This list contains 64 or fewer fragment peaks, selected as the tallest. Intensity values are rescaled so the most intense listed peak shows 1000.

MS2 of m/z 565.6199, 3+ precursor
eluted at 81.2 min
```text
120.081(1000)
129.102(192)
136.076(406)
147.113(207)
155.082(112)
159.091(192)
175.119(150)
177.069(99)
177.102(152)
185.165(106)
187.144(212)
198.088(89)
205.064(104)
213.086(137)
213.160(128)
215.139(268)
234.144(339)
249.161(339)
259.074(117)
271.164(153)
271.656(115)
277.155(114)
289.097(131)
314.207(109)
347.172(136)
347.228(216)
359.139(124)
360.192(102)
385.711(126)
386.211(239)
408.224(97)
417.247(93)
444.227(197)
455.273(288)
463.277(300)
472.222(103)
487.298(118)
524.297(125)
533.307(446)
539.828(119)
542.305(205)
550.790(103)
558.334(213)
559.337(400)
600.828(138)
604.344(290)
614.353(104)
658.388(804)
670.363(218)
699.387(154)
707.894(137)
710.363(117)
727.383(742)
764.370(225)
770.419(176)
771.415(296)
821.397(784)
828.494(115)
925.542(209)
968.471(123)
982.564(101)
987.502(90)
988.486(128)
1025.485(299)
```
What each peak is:
147.113  y1
234.144  y2
347.228  y3
533.307  y4
604.344  y5
764.370  y6
821.397  y7
968.471  y8
1025.485  y9
455.273  b4
542.305  b5
271.656  b5 2+
670.363  b6
727.383  b7
129.102  y1-H2O
524.297  b5-H2O
710.363  b7-NH3
699.387  a7
289.097  int. GC[Carbamidomethyl]A
120.081  F immonium
159.091  W immonium
Top hit: ARLNSQGFGC[Carbamidomethyl]AWLSK
How sure: 99%
Alternatives: -
Modifications: carbamidomethylation on C10; Error: +1.2 ppm; Explained intensity: 46%; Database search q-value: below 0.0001; Protein match: Retinoschisin (Rs1, Q9Z1L4); Residues: 101-115; Measured neutral mass: 1693.838 Da

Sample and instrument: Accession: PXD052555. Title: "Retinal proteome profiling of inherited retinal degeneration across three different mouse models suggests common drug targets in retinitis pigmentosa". The origin of the sample is Mus musculus. Retinal proteomes of inherited retinal degeneration mouse models were compared with age- and sex-matched wild-type mice to find shared disease pathways and possible drug targets in retinitis pigmentosa. This set holds the rd10 cohort reared in darkness to postnatal day 28, then moved to cyclic light and sampled at postnatal day 38, with 6 rd10 and 6 wild-type retinas analysed by data-dependent acquisition. Sample details: material: retina; genotype: wild type; health: healthy; time: postnatal day 38; setting: dark rearing to postnatal day 28, then cyclic light rearing for 9 days; sex: male. The sample was digested using trypsin. Acquisition: HCD on Q Exactive.